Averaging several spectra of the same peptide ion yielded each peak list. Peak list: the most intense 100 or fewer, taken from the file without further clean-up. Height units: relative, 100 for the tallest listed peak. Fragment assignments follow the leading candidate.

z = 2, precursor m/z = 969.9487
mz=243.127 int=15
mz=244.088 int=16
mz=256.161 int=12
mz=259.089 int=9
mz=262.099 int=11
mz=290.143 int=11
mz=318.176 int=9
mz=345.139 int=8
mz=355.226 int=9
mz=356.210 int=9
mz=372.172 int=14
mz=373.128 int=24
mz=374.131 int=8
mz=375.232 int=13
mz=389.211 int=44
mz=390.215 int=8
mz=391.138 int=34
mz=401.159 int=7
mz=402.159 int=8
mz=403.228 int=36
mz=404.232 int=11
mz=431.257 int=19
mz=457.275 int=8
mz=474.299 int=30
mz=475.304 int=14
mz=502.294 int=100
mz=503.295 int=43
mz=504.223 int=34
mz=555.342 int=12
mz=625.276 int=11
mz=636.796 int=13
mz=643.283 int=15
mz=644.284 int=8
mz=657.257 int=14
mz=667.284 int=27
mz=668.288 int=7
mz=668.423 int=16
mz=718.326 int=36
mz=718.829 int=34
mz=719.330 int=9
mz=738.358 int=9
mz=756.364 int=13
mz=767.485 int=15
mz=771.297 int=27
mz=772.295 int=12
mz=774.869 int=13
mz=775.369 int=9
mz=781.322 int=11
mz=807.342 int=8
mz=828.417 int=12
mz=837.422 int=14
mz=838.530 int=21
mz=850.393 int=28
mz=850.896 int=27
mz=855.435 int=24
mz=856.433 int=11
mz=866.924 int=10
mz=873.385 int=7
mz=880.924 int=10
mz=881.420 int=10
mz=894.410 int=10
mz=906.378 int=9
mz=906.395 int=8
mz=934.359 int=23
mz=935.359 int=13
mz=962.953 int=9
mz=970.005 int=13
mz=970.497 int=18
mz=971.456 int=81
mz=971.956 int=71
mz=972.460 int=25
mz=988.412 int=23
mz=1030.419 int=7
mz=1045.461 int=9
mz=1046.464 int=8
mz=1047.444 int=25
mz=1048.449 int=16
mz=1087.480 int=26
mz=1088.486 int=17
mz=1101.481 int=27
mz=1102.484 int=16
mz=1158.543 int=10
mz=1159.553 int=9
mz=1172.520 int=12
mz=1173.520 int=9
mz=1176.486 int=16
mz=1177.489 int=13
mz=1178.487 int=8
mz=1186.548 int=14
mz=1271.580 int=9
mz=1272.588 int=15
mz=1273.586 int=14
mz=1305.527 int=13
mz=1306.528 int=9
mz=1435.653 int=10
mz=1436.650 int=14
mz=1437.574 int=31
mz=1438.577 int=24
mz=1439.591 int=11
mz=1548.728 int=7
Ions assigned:
mz,ion
502.294,b5
389.211,internal-AAFV
503.295,b5 13C
403.228,b4
504.223,y4
391.138,y3
1437.574,y12
474.299,a5
667.284,y5
373.128,y3-H2O
1438.577,y12 13C
244.088,y2-H2O
1272.588,b12
657.257,internal-PNDGC(+57.02)L
475.304,a5 13C
372.172,internal-IEE
1273.586,b12 13C
1436.650,b13 13C
375.232,a4
828.417,b8
256.161,b3
404.232,b4 13C
262.099,y2
1439.591,y12 13C2
290.143,internal-AAF
781.322,y6
1158.543,b11
1435.653,b13
894.410,y7
318.176,internal-AFV
1045.461,b10
1159.553,b11 13C
390.215,internal-AAFV 13C
1046.464,b10 13C
374.131,y3-H2O 13C
1548.728,b14
668.288,y5 13C
Best candidate: IAAFVPNDGC(+57.02)LNYIEEN
Reliability: almost certain
Molecular formula: C85H127N21O29S
Matched intensity: 41%
Backbone bonds with an ion: 10 of 16

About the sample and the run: Material from Zea mays was analysed. Fragmentation technique: CID.